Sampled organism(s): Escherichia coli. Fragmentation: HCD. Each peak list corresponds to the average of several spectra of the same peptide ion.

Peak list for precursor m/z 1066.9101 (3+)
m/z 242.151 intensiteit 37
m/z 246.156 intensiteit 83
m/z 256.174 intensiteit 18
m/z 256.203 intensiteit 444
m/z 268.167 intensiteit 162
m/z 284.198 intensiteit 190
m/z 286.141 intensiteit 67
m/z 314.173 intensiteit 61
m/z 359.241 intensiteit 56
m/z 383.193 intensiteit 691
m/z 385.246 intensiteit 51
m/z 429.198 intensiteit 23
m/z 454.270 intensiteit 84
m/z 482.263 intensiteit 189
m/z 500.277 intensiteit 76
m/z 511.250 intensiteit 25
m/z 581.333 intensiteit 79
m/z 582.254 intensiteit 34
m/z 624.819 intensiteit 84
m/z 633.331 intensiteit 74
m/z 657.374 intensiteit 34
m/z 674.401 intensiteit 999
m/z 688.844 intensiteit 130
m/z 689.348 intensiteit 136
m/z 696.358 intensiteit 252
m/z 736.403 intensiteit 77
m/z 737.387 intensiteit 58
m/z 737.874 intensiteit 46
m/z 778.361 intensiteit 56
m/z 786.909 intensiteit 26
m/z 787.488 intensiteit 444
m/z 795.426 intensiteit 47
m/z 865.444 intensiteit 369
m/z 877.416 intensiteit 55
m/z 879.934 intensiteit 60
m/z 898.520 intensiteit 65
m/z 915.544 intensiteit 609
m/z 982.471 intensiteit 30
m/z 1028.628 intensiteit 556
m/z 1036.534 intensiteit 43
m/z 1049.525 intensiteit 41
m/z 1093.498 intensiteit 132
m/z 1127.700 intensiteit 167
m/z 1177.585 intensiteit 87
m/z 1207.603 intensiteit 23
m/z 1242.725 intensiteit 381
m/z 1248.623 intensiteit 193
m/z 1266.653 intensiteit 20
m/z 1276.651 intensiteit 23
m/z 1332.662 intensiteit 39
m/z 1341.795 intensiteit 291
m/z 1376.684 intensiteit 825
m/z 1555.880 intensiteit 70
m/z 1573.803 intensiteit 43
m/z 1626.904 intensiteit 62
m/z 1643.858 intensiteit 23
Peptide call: (cam)-IITDVHEPSQAQPVADVVDVIQLPAFLAR
Match probability: 0.99
Modified residues: carbamidomethylation on the N-terminus
Chemical formula: C144H232N38O44
From protein: 2-dehydro-3-deoxyphosphooctonate aldolase (kdsA, P0A715)
Residues: 92-120
Stretches of unproven order: I1-I2, V5-H6, P8-S9, P13-V14, P24-F26, A28-R29
Marked peaks:
674.401 → y(6)
1376.684 → b(12)
383.193 → int PVAD
915.544 → y(8)
1028.628 → y(9)
787.488 → y(7)
256.203 → a(2)
1242.725 → y(11)
865.444 → b(7)
1341.795 → y(12)
1248.623 → b(11)
284.198 → b(2)
482.263 → b(4)-18
1127.700 → y(10)
268.167 → int PVA
689.348 → b(12)^2 13C
688.844 → b(12)^2
1177.585 → b(10)
624.819 → b(11)^2
246.156 → y(2)
581.333 → b(5)-18
736.403 → b(6)
500.277 → b(4)
1555.880 → y(14)
286.141 → int VAD
898.520 → y(8)-17
1626.904 → y(15)
314.173 → int DVV
879.934 → b(16)^2
359.241 → y(3)
385.246 → b(3)
1036.534 → b(19)^2
1049.525 → b(9)
242.151 → int IQ
657.374 → y(6)-17
786.909 → b(14)^2
1643.858 → b(15)
429.198 → int DVVD